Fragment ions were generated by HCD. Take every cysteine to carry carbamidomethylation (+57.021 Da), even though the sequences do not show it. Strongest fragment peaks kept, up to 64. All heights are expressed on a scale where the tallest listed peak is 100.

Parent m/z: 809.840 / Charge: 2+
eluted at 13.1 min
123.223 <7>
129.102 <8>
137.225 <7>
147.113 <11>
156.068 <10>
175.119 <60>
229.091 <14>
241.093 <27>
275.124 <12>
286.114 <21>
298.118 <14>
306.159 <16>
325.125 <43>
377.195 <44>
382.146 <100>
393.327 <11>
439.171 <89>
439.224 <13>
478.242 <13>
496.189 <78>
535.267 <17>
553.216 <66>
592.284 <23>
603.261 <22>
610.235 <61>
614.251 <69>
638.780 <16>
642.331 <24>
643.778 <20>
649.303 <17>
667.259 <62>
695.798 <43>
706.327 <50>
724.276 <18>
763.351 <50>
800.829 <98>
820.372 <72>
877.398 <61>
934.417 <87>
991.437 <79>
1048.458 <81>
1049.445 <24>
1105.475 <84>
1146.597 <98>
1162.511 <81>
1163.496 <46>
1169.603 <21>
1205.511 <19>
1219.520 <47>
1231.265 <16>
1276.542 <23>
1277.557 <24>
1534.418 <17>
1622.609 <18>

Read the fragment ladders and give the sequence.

A neutral mass of 1617.665 Da follows from the precursor at m/z 809.840 with charge 2+.

y series, read from the C-terminus, starting from water plus a proton (19.018):
y1 175.119: +156.101 = R
y2 306.159: +131.040 = M
y3 377.195: +71.036 = A
y4 478.242: +101.047 = T
y5 535.267: +57.025 = G
y6 592.284: +57.017 = G
y7 649.303: +57.019 = G
y8 706.327: +57.024 = G
y9 763.351: +57.024 = G
y10 820.372: +57.021 = G
y11 877.398: +57.026 = G
y12 934.417: +57.019 = G
y13 991.437: +57.020 = G
y14 1048.458: +57.021 = G
y15 1105.475: +57.017 = G
y16 1162.511: +57.036 = G
y17 1219.520: +57.009 = G
y18 1276.542: +57.022 = G
Spacing between the final y ion and MH+: 342.13 = a gap, left open

b series, read from the N-terminus, beginning at a proton (1.007):
b? 229.091: +228.084 = possibly M + P, or N + N (order not shown)
b? 286.114: +57.023 = G

Joining the ladders at b 286.114 and y 1276.542: 57.02 = G

Result: [228.084 Da]GGGGGGGGGGGGGGGGTAMR, incomplete where a mass is shown.

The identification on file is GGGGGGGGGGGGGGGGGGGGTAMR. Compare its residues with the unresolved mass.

GGGG weighs 228.086, for the gap of 228.084.
Whole peptide: calculated 1617.666 Da, measured 1617.665.

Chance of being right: 99%
Assignments:
  382.146 b7-H2O
  800.829 parent-H2O(2+)
  439.171 b8-H2O
  934.417 y12
  1105.475 y15
  1048.458 y14
  1162.511 y16
  991.437 y13
  496.189 b9-H2O
  820.372 y10
  553.216 b10-H2O
  667.259 b12-H2O
  610.235 b11-H2O
  877.398 y11
  175.119 y1
  706.327 y8
  763.351 y9
  1219.520 y17
  377.195 y3
  325.125 b6-H2O
  695.798 y20(2+)
  1276.542 y18
  592.284 y6
  286.114 b5
  724.276 b13-H2O
  649.303 y7
  535.267 y5
  638.780 y18(2+)
  306.159 y2
  229.091 b4
  478.242 y4